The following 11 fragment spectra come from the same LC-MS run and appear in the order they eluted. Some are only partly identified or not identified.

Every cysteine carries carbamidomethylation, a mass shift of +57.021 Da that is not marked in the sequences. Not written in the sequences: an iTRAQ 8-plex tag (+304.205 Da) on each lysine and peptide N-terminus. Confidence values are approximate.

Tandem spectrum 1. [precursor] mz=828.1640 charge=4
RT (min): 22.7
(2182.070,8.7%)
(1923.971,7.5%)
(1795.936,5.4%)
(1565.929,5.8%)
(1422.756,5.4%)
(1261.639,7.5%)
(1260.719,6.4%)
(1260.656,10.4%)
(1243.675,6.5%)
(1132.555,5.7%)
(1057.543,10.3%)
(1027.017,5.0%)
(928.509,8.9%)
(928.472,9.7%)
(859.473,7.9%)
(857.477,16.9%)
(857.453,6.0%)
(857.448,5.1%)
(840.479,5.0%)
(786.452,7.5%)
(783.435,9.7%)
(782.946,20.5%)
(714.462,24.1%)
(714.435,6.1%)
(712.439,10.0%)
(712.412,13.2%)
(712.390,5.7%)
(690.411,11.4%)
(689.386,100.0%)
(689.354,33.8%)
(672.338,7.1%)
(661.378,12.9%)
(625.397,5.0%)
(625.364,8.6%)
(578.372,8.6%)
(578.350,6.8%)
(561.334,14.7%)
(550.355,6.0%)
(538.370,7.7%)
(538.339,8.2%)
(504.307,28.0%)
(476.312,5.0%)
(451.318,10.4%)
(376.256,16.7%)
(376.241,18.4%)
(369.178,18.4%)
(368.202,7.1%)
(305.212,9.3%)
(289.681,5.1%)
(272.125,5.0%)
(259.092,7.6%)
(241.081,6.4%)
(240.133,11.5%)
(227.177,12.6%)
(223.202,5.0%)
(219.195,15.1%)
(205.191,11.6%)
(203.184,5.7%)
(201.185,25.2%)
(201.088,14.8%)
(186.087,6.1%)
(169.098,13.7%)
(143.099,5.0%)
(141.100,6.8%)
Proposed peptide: AQGQPAAEAEEEDDPNRPIQFSSSK [almost certain, 99%]
Chemical formula: C126[13C]14H221N39[15N]2O51; Neutral mass: 3308.627 Da; Order not fixed by the main ion series: E12-D14, P15-Q20
Peaks accounted for: b4 (689.386), b2 (504.307), y11++ (782.946), internal-PAAE (369.178), b6 (857.477), b1 (376.256), b3 (561.334), y4 (712.412), internal-PAA (240.133), y1 (451.318), b8 (1057.543), cleaved tag (305.212), b7 (928.509), y16 (2182.070), y5 (859.473), b5 (786.452), y14 (1923.971), internal-PNR (368.202), a2 (476.312), y15++ (1027.017), internal-AAE (272.125)

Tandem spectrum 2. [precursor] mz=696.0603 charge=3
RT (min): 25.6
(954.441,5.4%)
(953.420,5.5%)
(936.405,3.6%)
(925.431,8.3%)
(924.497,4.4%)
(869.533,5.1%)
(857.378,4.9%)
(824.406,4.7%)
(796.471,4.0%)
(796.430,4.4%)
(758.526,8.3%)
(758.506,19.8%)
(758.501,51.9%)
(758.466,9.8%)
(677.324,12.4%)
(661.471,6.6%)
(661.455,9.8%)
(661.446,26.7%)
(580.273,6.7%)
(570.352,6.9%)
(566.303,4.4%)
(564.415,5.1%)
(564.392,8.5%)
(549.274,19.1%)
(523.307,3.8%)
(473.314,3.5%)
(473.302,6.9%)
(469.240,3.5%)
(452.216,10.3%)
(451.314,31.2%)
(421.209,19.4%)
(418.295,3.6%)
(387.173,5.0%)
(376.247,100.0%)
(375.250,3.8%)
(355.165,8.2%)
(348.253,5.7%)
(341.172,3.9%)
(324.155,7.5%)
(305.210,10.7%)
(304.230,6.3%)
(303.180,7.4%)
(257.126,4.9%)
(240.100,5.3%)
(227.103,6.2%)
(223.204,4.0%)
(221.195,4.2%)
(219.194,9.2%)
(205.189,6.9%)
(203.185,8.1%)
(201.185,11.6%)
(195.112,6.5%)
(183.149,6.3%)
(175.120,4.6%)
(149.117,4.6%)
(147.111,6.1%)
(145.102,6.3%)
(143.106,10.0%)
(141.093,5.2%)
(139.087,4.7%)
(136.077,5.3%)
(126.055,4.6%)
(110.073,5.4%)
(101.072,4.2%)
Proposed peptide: APPPEQQFEPPLK [almost certain, 99%]
Chemical formula: C83[13C]14H152N22[15N]2O26; Neutral mass: 2085.159 Da; Order not fixed by the main ion series: P4-E5, Q7-E9
Peaks accounted for: b1 (376.247), y1 (451.314), y4 (758.506), internal-PPPE (421.209), internal-PPPEQQ (677.324), cleaved tag (305.210), y3 (661.455), y2 (564.392), internal-PPE (324.155), b3 (570.352), b2 (473.302), internal-PPEQQ (580.273), a1 (348.253), y5-H2O (869.533), b5 (796.430), b6 (924.497)

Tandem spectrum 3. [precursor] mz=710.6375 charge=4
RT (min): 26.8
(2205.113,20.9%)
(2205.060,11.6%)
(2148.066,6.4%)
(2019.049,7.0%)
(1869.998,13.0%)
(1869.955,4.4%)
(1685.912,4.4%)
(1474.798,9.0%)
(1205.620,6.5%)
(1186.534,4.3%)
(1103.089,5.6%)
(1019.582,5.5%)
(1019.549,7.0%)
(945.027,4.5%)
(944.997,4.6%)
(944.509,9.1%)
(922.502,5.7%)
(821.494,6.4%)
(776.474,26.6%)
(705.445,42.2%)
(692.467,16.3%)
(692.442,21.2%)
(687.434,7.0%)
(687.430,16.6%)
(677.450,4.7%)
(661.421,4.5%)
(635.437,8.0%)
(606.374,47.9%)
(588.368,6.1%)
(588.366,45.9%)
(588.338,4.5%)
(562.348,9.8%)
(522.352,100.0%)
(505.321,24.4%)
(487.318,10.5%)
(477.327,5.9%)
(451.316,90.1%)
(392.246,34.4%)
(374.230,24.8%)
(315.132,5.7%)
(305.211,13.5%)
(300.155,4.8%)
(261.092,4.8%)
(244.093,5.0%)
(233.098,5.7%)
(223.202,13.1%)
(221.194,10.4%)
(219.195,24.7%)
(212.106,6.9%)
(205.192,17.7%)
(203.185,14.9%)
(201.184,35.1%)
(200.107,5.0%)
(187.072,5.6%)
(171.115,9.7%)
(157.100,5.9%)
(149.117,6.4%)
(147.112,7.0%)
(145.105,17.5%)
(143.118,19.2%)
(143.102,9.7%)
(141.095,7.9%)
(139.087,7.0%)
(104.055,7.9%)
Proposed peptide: SITVAQDEGIRPNTTMEGLAK [almost certain, 99%]
Chemical formula: C107[13C]14H207N33[15N]2O40S; Neutral mass: 2838.521 Da; Order not fixed by the main ion series: Q6-D7, E8-G9, I10-R11, P12-N13
Peaks accounted for: y2 (522.352), y1 (451.316), b3 (606.374), b3-H2O (588.366), b4 (705.445), b1 (392.246), b5 (776.474), b2 (505.321), b18 (2205.113), y4 (692.467), cleaved tag (305.211), b15-H2O (1869.998), b2-H2O (487.318), b15++ (944.509), b11 (1474.798), y3 (635.437), imm(M) (104.055), b4-H2O (687.434), b16 (2019.049), b9 (1205.620), b17 (2148.066), y5 (821.494), a2 (477.327), internal-EG (187.072), b7 (1019.582), internal-QD (244.093), internal-EGI (300.155), a4 (677.450), b13 (1685.912)

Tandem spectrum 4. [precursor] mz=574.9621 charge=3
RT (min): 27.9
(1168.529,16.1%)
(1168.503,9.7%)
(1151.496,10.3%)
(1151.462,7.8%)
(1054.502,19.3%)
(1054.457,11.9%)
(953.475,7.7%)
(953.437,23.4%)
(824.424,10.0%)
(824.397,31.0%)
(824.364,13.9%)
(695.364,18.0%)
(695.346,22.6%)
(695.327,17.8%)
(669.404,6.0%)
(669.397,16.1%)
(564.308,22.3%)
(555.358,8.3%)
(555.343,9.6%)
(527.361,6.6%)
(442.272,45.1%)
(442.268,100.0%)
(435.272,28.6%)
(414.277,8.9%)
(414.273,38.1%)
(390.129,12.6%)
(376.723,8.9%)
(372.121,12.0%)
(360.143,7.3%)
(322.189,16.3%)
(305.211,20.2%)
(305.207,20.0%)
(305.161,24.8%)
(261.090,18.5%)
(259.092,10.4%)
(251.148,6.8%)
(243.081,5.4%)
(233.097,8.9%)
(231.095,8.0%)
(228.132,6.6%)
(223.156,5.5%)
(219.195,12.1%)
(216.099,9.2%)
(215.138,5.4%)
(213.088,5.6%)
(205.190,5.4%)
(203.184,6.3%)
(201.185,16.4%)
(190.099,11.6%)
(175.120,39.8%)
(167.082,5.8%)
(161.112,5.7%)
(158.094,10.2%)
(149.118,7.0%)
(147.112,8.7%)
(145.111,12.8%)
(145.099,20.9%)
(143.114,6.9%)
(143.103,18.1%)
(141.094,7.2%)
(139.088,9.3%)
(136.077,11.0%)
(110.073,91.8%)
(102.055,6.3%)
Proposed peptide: HLNTEEMEIFR [almost certain, 99%]
Chemical formula: C68[13C]7H119N20[15N]O23S; Neutral mass: 1721.864 Da; Order not fixed by the main ion series: none
Peaks accounted for: imm(H) (110.073), b1 (442.272), y1 (175.120), y6 (824.397), y3 (435.272), y2-NH3 (305.161), y7 (953.437), y5 (695.346), y4 (564.308), cleaved tag (305.211), y8 (1054.502), internal-EM (261.090), y2 (322.189), b3 (669.397), y9 (1168.529), internal-EE (259.092), y9-NH3 (1151.496), y1-NH3 (158.094), internal-NT (216.099), internal-EM-CO (233.097), a1 (414.277), b4-H2O++ (376.723), b2 (555.358), internal-TE (231.095), a2 (527.361), internal-LN (228.132), imm(E) (102.055), internal-TE-H2O (213.088), internal-EM-H2O (243.081)

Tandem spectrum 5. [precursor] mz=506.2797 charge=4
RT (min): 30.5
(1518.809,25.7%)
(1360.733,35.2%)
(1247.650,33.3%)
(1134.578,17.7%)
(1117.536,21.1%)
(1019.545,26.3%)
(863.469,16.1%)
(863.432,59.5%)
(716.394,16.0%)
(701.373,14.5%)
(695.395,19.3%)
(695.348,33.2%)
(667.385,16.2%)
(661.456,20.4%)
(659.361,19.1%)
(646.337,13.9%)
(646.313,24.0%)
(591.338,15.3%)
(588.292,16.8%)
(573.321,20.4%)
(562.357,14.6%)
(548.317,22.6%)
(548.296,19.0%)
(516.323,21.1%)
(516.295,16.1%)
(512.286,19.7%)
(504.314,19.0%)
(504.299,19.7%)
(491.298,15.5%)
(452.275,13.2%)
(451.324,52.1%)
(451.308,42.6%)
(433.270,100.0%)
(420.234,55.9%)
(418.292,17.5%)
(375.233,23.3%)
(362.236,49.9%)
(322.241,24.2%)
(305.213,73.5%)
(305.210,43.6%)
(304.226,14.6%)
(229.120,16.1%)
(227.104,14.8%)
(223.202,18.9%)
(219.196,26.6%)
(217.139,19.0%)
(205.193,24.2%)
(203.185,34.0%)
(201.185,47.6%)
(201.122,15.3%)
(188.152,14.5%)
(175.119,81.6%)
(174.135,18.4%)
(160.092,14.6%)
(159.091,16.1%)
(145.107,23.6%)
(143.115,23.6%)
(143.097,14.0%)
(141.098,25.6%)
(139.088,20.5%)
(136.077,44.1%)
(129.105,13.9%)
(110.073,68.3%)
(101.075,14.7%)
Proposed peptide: QASALIDRPAPFFER [almost certain, 99%]
Chemical formula: C85[13C]7H144N25[15N]O25; Neutral mass: 2021.090 Da; Order not fixed by the main ion series: P9-A10, P11-E14
Peaks accounted for: b1 (433.270), y1 (175.119), cleaved tag (305.213), y7 (863.432), y11 (1360.733), y10 (1247.650), y5 (695.348), y8 (1019.545), y13 (1518.809), y9-NH3 (1117.536), b3-H2O (573.321), b2 (504.314), y9 (1134.578), y12++ (716.394), b3 (591.338)

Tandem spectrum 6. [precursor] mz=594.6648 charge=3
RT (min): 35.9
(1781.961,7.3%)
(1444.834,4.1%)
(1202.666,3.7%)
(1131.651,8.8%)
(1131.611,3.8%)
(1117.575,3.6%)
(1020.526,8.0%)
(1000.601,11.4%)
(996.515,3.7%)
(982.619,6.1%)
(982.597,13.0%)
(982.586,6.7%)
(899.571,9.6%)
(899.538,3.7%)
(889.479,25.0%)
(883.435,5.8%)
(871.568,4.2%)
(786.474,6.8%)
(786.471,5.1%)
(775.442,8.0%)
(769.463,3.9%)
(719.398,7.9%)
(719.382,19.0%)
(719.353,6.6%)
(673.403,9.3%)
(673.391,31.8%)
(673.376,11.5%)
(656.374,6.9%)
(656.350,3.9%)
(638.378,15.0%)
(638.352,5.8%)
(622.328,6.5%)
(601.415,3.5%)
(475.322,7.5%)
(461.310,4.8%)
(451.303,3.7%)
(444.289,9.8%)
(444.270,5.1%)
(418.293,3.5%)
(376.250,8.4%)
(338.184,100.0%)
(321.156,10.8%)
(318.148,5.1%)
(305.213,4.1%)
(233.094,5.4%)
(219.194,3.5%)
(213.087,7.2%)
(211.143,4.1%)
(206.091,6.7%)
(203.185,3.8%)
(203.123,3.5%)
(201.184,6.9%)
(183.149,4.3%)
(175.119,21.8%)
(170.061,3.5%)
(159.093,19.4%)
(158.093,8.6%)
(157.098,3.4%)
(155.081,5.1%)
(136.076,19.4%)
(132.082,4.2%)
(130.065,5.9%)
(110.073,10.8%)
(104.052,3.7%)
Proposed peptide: RPDLLTMVVDYR [almost certain, 99%]
Chemical formula: C72[13C]7H132N21[15N]O22S; Neutral mass: 1780.973 Da; Order not fixed by the main ion series: P2-D3, V8-D10
Peaks accounted for: y2 (338.184), b3 (673.391), y1 (175.119), imm(Y) (136.076), b6-H2O (982.597), b6 (1000.601), y2-NH3 (321.156), b5 (899.571), b7 (1131.651), y1-NH3 (158.093), internal-PD (213.087), b3-NH3 (656.374), b4 (786.474), y7 (883.435), internal-TM (233.094), b1 (461.310), a5 (871.568), b10 (1444.834), cleaved tag (305.213), b4-NH3 (769.463), y8 (996.515), imm(M) (104.052)

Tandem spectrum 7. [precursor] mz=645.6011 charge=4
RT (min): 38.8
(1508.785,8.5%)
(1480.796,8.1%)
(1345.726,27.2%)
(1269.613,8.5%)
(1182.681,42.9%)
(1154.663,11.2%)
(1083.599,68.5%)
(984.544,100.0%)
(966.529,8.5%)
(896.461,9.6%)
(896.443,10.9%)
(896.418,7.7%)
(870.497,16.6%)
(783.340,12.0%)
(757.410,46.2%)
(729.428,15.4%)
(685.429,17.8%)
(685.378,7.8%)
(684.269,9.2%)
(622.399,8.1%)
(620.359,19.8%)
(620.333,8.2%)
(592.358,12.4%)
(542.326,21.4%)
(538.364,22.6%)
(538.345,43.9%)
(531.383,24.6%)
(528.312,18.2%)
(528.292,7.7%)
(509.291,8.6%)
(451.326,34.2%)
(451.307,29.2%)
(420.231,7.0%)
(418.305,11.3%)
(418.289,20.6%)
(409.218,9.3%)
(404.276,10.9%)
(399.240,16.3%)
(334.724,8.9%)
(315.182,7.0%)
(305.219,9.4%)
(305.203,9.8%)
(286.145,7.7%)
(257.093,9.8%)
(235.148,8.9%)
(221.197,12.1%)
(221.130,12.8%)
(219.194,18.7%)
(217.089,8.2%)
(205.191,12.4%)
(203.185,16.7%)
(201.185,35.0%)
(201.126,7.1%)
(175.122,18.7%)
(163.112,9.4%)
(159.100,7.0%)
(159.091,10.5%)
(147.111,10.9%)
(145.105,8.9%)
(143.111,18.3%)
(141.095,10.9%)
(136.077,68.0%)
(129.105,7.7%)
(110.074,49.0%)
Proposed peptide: VTDHLNVVYYVADTFSK [almost certain, 99%]
Chemical formula: C105[13C]14H183N27[15N]2O34; Neutral mass: 2578.375 Da; Order not fixed by the main ion series: T2-D3, V11-T14
Peaks accounted for: b6 (984.544), b7 (1083.599), imm(Y) (136.077), imm(H) (110.074), b4 (757.410), y2 (538.345), b8 (1182.681), y1 (451.326), b9 (1345.726), b3 (620.359), y3 (685.429), b5 (870.497), a3 (592.358), b1 (404.276), b10 (1508.785), b6-H2O (966.529), a10 (1480.796)

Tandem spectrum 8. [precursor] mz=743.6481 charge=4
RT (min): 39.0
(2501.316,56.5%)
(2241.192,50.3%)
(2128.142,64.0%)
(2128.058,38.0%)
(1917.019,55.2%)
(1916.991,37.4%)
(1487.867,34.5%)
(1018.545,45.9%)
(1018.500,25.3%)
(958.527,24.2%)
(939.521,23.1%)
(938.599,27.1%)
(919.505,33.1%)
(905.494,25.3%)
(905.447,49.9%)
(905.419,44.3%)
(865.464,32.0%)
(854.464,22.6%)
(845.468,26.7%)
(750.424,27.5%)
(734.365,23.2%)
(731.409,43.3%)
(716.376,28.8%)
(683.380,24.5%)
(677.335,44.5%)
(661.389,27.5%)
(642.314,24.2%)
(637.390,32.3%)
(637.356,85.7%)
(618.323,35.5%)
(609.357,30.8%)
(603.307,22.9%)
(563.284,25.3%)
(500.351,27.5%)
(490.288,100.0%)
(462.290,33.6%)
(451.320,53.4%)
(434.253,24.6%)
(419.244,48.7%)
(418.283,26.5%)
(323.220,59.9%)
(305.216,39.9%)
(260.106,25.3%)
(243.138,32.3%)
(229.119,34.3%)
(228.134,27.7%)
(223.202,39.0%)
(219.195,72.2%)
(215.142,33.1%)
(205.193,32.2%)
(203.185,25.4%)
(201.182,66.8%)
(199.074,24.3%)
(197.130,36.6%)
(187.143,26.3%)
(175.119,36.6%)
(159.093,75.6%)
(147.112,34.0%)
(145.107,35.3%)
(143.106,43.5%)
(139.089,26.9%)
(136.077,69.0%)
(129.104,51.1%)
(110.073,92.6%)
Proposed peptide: NAFLESELDEKENLLESVQR [highly likely, 90%]
Chemical formula: C115[13C]14H211N33[15N]2O44; Neutral mass: 2970.563 Da; Order not fixed by the main ion series: N1-A2, L4-E12, E16-Q19
Peaks accounted for: b2 (490.288), b3 (637.356), b13 (2128.142), b14 (2241.192), y6 (731.409), y1 (175.119), y5 (618.323), a2 (462.290), a3 (609.357), y8 (958.527)

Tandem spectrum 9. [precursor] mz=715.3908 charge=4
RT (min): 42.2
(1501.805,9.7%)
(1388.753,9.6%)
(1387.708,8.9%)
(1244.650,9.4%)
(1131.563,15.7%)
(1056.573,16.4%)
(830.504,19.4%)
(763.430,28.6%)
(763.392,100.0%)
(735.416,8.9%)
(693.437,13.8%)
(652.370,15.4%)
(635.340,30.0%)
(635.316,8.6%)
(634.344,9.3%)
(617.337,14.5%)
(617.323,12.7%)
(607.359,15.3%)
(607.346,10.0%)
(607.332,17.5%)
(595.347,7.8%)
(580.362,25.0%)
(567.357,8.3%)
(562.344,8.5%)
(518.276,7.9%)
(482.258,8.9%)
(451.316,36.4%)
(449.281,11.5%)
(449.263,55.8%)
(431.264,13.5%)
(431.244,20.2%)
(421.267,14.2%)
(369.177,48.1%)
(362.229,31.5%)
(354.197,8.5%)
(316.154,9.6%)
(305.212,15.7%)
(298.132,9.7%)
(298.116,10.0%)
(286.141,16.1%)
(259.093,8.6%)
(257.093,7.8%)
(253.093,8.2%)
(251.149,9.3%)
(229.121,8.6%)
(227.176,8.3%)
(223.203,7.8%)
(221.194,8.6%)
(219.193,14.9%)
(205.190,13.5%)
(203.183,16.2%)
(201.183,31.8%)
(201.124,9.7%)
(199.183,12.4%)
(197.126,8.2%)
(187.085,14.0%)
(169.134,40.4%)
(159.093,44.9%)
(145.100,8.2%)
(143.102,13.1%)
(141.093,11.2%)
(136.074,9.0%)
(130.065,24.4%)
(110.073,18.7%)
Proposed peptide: GSWQPVGDLLIDSLQDHLEK [almost certain, 99%]
Chemical formula: C114[13C]14H204N32[15N]2O39; Neutral mass: 2857.534 Da; Order not fixed by the main ion series: P5-D8, D12-D16
Peaks accounted for: b4 (763.392), b2 (449.263), internal-PVGD (369.177), imm(W) (159.093), internal-PV-CO (169.134), y1 (451.316), b1 (362.229), b3 (635.340), y2 (580.362), y4 (830.504), imm(H) (110.073), y6-NH3 (1056.573), cleaved tag (305.212), b8 (1131.563), b3-H2O (617.337), a2 (421.267), y3 (693.437), a3 (607.346), internal-SL (201.124), y10 (1501.805), y9 (1388.753), b9 (1244.650), internal-HL (251.149), internal-PVGDL (482.258), y2-H2O (562.344), internal-DH (253.093), internal-PV (197.126)

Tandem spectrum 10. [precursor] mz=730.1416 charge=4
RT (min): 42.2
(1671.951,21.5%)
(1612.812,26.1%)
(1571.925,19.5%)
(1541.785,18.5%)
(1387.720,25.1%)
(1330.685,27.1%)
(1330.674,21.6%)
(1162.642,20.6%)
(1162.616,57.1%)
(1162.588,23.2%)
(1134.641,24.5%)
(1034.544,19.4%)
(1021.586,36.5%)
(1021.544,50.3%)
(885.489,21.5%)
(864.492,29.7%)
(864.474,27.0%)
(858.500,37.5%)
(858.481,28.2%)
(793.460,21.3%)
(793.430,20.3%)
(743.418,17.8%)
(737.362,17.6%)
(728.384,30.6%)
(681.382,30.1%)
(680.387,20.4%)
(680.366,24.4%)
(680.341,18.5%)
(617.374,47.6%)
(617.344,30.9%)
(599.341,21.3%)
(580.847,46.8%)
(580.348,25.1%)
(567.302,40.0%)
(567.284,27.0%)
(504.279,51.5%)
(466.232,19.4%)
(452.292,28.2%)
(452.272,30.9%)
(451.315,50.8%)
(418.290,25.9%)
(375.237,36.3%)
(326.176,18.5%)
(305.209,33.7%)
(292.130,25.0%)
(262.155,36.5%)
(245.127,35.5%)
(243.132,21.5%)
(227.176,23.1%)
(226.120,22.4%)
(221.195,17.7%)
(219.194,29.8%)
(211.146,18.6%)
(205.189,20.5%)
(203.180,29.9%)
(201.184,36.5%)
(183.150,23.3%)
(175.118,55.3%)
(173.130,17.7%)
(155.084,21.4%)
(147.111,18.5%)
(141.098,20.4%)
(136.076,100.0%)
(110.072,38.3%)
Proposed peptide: RDLSSGNQPAGPGAAGEALALLTSFGR [highly likely, 90%]
Chemical formula: C118[13C]7H205N38[15N]O41; Neutral mass: 2916.537 Da; Order not fixed by the main ion series: R1-N7, P9-A10, P12-G13, A15-L19, S24-G26
Peaks accounted for: b8 (1162.616), y1 (175.118), cleaved tag (305.209), y8 (864.492), b10 (1330.685), y5 (567.284), b14 (1612.812), b11 (1387.720), y6 (680.366), y25-H2O++ (1162.588), y7 (793.460), y4 (466.232), b7 (1034.544), b13 (1541.785)

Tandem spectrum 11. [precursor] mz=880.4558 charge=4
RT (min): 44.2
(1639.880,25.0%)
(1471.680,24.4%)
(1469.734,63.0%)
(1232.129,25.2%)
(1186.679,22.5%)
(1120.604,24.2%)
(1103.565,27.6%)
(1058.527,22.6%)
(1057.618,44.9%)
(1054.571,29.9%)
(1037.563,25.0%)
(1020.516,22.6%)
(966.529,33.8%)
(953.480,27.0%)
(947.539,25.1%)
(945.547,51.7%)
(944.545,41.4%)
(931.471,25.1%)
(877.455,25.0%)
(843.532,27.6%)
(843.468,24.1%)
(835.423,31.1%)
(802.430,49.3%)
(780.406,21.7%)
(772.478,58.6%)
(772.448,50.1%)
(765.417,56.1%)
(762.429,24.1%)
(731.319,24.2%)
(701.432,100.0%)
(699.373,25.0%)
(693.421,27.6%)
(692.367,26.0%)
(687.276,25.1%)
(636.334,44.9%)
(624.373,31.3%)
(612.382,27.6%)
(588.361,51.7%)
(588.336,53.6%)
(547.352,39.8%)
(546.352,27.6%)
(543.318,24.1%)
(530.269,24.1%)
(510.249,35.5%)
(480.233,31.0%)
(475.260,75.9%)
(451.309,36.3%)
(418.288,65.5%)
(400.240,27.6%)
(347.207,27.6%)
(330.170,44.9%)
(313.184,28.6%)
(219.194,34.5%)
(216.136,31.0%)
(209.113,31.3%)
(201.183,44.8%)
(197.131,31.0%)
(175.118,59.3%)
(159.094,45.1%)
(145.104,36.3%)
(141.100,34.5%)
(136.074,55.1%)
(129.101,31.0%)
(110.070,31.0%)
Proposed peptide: LQFSM[+15.9949]NKEEVGANMEEITAALIQATR [about even, 50%]; alternatively LQFSMNKEEVGANM[+15.9949]EEITAALIQATR [about even, 40%]
The doubt is over which residue is modified.
Neutral mass: 3517.794 Da
Peaks accounted for under the best match: y6 (701.432), y4 (475.260), y1 (175.118), y7 (772.478), y5 (588.336), y10 (1057.618), y9 (944.545), internal-IQA (313.184), y3 (347.207), b3 (693.421), b2 (546.352), y11 (1186.679)

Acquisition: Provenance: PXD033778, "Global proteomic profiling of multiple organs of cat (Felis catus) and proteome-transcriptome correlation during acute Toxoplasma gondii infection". Sample source (organism): Felis catus. Sample details: time: 7 days post-infection. Protein digestion was performed with trypsin. Acquisition instrument: TripleTOF 5600.